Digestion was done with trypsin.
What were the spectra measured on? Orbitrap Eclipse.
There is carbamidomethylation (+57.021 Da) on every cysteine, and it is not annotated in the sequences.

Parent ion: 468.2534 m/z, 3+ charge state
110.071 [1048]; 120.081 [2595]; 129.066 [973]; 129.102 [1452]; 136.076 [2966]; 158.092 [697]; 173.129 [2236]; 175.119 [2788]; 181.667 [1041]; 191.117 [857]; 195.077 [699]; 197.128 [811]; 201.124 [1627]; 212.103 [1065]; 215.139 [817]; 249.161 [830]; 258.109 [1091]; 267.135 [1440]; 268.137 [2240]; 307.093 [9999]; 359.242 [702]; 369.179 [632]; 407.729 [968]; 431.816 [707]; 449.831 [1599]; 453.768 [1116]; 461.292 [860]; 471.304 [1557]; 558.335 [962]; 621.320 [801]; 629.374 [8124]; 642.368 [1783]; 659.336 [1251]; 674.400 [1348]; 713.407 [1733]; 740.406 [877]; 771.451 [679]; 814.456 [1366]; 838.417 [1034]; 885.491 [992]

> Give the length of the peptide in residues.
14 residues in total.

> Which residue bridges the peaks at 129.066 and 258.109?
Gap of 129.043 observed, consistent with residue mass 129.043 for glutamate (E).

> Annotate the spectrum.
- 175.119: y(1)
- 471.304: y(4)
- 642.368: y(6)
- 713.407: y(7)
- 814.456: y(8)
- 407.729: y(8)²⁺
- 885.491: y(9)
- 129.066: b(2)
- 258.109: b(3)
- 158.092: y(1)-NH3
- 120.081: Imm-F

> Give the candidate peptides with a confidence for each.
GAEIFATAGNPAKR
Probability: 99%
Close rivals: nothing close

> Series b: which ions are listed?
b2 and b3.

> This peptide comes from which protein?
Probable multifunctional mycocerosic acid synthase membrane-associated Mas (mas, I6Y231), residues 1583 to 1596.

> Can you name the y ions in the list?
y1, y4, y6, y7, y8 and y9.